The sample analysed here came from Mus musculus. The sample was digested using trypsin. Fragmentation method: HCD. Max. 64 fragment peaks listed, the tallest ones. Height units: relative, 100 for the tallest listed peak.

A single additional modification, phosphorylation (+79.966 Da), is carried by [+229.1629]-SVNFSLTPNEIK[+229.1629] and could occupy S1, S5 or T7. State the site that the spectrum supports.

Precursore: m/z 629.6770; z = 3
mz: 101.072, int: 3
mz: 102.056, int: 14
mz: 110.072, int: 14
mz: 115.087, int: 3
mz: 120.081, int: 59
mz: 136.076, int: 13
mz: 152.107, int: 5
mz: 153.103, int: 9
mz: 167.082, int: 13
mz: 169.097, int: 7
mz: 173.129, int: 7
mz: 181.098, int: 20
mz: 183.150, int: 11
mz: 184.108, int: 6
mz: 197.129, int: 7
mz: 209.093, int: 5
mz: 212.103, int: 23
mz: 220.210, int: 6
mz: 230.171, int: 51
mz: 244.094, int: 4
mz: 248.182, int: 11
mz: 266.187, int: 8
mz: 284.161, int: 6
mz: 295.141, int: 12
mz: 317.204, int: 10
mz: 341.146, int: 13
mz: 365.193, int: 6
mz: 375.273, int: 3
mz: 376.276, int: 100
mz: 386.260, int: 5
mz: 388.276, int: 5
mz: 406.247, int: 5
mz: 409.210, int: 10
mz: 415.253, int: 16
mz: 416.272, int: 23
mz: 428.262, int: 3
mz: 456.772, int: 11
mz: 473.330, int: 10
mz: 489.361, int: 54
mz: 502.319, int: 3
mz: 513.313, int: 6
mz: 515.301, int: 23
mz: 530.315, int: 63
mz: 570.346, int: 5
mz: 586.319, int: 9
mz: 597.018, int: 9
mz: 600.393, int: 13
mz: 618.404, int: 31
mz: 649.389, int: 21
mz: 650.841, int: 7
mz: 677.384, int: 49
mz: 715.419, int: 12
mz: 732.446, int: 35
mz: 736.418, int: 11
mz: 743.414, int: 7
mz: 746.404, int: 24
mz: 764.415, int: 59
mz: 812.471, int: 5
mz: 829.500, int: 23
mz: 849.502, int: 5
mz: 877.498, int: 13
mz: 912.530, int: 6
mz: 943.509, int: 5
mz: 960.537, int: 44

It is T7, and not S5, that fits b5 at 764.415 and b6 at 877.498. The ions b3 at 530.315, b4 at 677.384 and b5 at 764.415 fit T7 and not S1. Site = T7; peptide = [+229.1629]-SVNFSLT[+79.9663]PNEIK[+229.1629].

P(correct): 99%
Peak annotations:
y1: 376.276
y2: 489.361
y3: 618.404
y4: 732.446
y5: 829.500
y5^2+: 415.253
b1: 317.204
b2: 416.272
b3: 530.315
b4: 677.384
b5: 764.415
b6: 877.498
y3-H2O: 600.393
y4-NH3: 715.419
y5-NH3: 812.471
y5-H2O^2+: 406.247
y6-H3PO4: 912.530
y6-H3PO4^2+: 456.772
y7-H3PO4^2+: 513.313
b5-H2O: 746.404
b7-H3PO4: 960.537
a2: 388.276
a3: 502.319
a4: 649.389
a5: 736.418
a6: 849.502
parent-H3PO4^3+: 597.018
internal PN-CO: 184.108
internal PN: 212.103
internal NE: 244.094
internal PNE: 341.146
Imm-E: 102.056
Imm-F: 120.081
intact tag: 230.171